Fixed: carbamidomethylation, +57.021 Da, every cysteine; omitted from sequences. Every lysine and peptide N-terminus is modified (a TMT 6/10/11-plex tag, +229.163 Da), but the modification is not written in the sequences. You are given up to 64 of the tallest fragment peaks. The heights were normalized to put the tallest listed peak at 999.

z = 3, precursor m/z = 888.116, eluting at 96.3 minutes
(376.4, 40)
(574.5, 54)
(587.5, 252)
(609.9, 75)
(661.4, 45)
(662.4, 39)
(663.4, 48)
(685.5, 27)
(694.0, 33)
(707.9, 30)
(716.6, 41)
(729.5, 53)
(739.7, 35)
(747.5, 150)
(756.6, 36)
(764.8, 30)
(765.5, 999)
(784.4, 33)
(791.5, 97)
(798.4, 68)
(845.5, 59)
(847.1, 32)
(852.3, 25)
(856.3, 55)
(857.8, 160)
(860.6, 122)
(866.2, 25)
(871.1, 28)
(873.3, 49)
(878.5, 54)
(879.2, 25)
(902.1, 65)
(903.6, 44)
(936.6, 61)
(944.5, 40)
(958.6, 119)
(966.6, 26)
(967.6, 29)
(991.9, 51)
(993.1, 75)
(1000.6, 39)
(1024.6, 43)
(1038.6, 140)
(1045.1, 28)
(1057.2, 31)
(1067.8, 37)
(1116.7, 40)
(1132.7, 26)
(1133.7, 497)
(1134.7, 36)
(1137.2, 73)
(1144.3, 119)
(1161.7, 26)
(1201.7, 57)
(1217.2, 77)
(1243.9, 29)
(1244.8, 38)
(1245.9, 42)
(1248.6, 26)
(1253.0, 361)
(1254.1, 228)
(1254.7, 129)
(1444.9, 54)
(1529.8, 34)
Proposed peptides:
* CCLQSPSRPVDCILCPNK [0.99]
Modified residues: only the fixed ones
Protein: Bromodomain and PHD finger-containing protein 3 (BRPF3, Q9ULD4)
Residues: 258-275
Taxon: Homo sapiens
Order not shown by the fragments: P6-R8, P9-V10, P16-N17
Peak assignments: 376.4 y1 | 587.5 y3 | 609.9 b8^2 | 663.4 b3 | 707.9 b10^2 | 729.5 y4-H2O | 747.5 y4 | 765.5 b11^2 | 791.5 b4 | 845.5 b12^2 | 860.6 y5 | 878.5 b5 | 902.1 b13^2 | 936.6 y14^2 | 958.6 b14^2 | 1000.6 y15^2 | 1038.6 b15^2 | 1057.2 y16^2 | 1116.7 y7-NH3 | 1133.7 y7 | 1134.7 y7 iso1 | 1137.2 y17^2 | 1144.3 b17^2 | 1201.7 b8-NH3 | 1248.6 y8 | 1444.9 y10 | 1529.8 b11

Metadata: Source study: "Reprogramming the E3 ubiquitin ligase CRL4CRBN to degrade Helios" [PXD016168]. Source species: Homo sapiens. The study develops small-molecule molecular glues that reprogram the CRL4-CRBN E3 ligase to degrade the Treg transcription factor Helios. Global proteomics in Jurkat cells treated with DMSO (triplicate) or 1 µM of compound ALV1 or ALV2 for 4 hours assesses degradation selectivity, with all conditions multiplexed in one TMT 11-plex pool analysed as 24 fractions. The sample: run type: fraction series; strain: Jurkat; material: cells; health: T-cell acute lymphoblastic leukemia cell line; time: 4 hours; tmt channels: vehicle (DMSO) x3, ALV1 1 µM, ALV2 1 µM; fraction: 18. Peptides were generated by digestion with trypsin. Instrument and fragmentation method: Orbitrap Fusion Lumos, CID. Fragment tolerance: 0.5 m/z.